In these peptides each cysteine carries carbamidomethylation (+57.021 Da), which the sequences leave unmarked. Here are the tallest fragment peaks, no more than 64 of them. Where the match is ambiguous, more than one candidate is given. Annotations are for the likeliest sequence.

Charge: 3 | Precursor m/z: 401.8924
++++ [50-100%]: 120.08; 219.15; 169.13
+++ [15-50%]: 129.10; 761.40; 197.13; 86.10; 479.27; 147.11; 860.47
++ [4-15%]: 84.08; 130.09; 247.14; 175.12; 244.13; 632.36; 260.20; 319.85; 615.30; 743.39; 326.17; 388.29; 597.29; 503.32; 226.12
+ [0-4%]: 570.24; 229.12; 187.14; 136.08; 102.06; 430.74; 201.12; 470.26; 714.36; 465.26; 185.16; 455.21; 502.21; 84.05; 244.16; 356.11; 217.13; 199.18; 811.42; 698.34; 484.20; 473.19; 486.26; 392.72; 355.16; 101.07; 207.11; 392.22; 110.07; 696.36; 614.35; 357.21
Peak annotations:
y1 +K 147.11
y2 +L 260.20
y3 +K 388.29
y4 +D 503.32
y5 +E 632.36
y6 +E 761.40
y7 +V 860.47
y7²⁺ 430.74
y8²⁺ +P 479.27
y8³⁺ 319.85
b2 +VF 247.14
y1-H2O 129.10
y1-NH3 130.09
y5-H2O 614.35
y6-H2O 743.39
y8-H2O²⁺ 470.26
a2 219.15
internal PV-CO 169.13
internal PV 197.13
internal VE-CO 201.12
internal VE 229.12
internal DK 244.13
internal PVE 326.17
internal DKL 357.21
internal PVEE 455.21
internal VEED 473.19
internal EEDK 502.21
internal PVEED 570.24
internal PVEEDK 698.34
imm. E-H2O 84.05
imm. K-NH3 84.08
imm. L/I 86.10
imm. E 102.06
imm. F 120.08
Rank 1: VFPVEEDKLK [0.99]
Elemental formula: C56H90N12O17; Monoisotopic mass: 1202.6547 Da; Explained intensity: 89%; Bond coverage: 8 of 9; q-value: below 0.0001

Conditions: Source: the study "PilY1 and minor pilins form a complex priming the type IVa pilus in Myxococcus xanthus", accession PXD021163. This sample is of Myxococcus xanthus DK 1622 origin. The sample: strain: DK1622 derivative. The digesting enzyme was trypsin. The data come from Q Exactive.